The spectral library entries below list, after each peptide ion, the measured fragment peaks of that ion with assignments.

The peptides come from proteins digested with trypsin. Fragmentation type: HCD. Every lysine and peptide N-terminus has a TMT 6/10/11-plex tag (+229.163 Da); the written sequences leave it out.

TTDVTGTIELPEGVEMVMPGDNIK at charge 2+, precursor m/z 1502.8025
176.161; 6
188.162; 5
227.105; 8 [internal PE]
230.172; 50 [tag ion]
284.126; 12 [internal PEG]
303.225; 6 [a1+]
331.220; 13 [b1+]
355.201; 10
376.280; 40 [y1+]
383.196; 10 [internal PEGV]
384.156; 8 [internal PGDN]
432.269; 9 [b2+]
469.246; 5
475.311; 5
489.364; 12 [y2+]
512.239; 11 [internal PEGVE]
547.298; 100 [b3+]
567.280; 5
603.408; 35 [y3+]
618.370; 7 [a4+]
643.281; 8 [internal PEGVEM]
646.367; 27 [b4+]
718.442; 5 [y4+]
742.353; 6
747.417; 19 [b5+]
804.438; 20 [b6+]
861.459; 10
872.512; 66 [y6+]
877.492; 13 [a7+]
887.474; 15 [b7-H2O+]
905.486; 31 [b7+]
990.578; 5 [a8+]
1000.561; 11 [b8-H2O+]
1003.552; 18 [y7+]
1018.572; 16 [b8+]
1103.608; 5
1119.626; 5 [a9+]
1129.606; 5
1147.615; 48 [b9+]
1260.701; 15 [b10+]
Confidence: 95%

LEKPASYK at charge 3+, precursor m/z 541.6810
157.134; 5
176.161; 7
188.162; 8
230.172; 100 [tag ion]
315.262; 11 [a1+]
343.257; 18 [b1+]
376.279; 19 [y1+]
401.287; 15
415.284; 21 [b3++]
444.308; 7 [a2+]
444.626; 23
444.823; 11
445.259; 6
472.300; 26 [b2+]
485.334; 9
489.331; 9
499.335; 8 [b5++]
539.345; 11 [y2+]
543.365; 4
576.368; 21 [y6++]
610.382; 5
626.377; 16 [y3+]
633.385; 8
640.889; 13 [y7++]
672.431; 13
675.445; 6
697.429; 24
724.441; 5
725.441; 6
732.952; 28
733.451; 79
733.952; 80
794.468; 56 [y5+]
994.608; 5
1306.789; 5
1308.761; 13
1310.768; 9
1312.781; 7
1314.790; 8
1315.768; 5
Confidence: 99%